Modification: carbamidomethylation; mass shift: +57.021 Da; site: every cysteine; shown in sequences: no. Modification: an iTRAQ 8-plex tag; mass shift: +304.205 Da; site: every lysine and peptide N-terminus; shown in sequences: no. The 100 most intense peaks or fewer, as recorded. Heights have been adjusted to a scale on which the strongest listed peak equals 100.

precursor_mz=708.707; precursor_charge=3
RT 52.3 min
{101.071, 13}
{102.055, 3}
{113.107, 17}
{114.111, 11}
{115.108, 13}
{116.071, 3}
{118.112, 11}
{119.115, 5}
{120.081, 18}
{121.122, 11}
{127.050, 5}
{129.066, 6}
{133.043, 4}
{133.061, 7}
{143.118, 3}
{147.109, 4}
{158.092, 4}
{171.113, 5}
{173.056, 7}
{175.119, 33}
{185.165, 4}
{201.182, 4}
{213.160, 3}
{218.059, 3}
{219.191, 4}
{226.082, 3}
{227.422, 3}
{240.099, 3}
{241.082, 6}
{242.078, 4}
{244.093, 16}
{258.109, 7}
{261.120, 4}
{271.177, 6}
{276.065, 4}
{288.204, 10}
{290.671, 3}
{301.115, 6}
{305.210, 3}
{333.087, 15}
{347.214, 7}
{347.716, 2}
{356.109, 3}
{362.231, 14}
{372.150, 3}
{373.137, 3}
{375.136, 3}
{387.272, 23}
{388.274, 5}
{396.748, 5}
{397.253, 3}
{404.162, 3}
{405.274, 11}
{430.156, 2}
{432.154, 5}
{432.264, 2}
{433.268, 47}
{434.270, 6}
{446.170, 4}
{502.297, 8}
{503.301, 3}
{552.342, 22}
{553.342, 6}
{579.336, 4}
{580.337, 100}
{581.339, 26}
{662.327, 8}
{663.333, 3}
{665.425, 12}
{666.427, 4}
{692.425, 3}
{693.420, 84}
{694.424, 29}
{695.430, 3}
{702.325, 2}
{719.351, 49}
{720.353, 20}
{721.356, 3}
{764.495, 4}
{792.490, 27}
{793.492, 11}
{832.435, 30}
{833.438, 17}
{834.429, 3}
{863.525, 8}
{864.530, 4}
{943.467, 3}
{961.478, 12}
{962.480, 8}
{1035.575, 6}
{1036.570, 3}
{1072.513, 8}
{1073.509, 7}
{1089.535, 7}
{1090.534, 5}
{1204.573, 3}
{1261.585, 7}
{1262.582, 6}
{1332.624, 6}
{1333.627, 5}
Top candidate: GAFLVAGDQELGCDVLR, 0.99
Mods: only the fixed ones | Chemical formula: C85[13C]7H150N25[15N]O29S | Monoisotopic mass: 2123.0988 Da | Matched intensity: 90% | Bond coverage: 16 of 16 | From protein: Serpin family D member 1 (SERPIND1, A0A452ES52) | Location: 373-389 | Taxon: Capra hircus | Precursor neutral mass: 2123.099 Da | Order taken from the database: none
Peak labels: 580.34 b3, 693.42 b4, 719.35 y6, 433.27 b2, 175.12 y1, 832.44 y7, 694.42 b4 iso1, 792.49 b5, 581.34 b3 iso1, 387.27 y3, 552.34 a3, 720.35 y6 iso1, 113.11 reporter ion, 833.44 y7 iso1, 244.09 int. DQ, 333.09 int. GCD, 362.23 b1, 101.07 imm(Q), 115.11 reporter ion, 961.48 y8, 665.43 a4, 405.27 a2, 114.11 reporter ion, 793.49 b5 iso1, 118.11 reporter ion, 121.12 reporter ion, 288.20 y2, 863.53 b6, 502.30 y4, 1072.51 y9-NH3, 962.48 y8 iso1, 662.33 y5, 173.06 int. GD, 1261.59 y11, 1073.51 y9-NH3 iso1, 258.11 int. QE, 1089.54 y9, 434.27 b2 iso1, 271.18 y2-NH3, 1262.58 y11 iso1, 129.07 int. AG, 1035.58 b8, 1332.62 y12, 553.34 a3 iso1, 301.12 int. GDQ, 171.11 int. VA, 388.27 y3 iso1, 1333.63 y12 iso1, 119.12 reporter ion, 432.15 int. GCDV, 1090.53 y9 iso1, 276.07 int. CD, 666.43 a4 iso1, 446.17 int. LGCD, 158.09 y1-NH3, 133.04 imm(C(cam)), 764.50 a5, 185.17 int. LV-CO, 864.53 b6 iso1, 218.06 int. GC, 240.10 int. QE-H2O, 102.06 imm(E), 305.21 cleaved tag, 375.14 int. CDV, 1036.57 b8 iso1, 721.36 y6 iso2, 373.14 int. DQE, 943.47 y8-H2O, 213.16 int. LV, 372.15 int. AGDQ, 663.33 y5 iso1, 695.43 b4 iso2, 143.12 int. VA-CO, 503.30 y4 iso1, 1204.57 y10, 702.33 y6-NH3, 430.16 int. GDQE

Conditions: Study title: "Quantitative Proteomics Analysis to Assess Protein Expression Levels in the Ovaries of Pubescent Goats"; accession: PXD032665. The biological material was derived from Capra hircus. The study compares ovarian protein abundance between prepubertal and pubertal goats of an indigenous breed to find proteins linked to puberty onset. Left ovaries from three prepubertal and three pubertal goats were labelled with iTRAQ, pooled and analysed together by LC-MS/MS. Conditions of this sample: strain: Anhui white goat; material: ovary; itraq mix: prepubertal and pubertal ovaries. Enzyme used for proteolysis: trypsin. These spectra were measured on Q Exactive HF.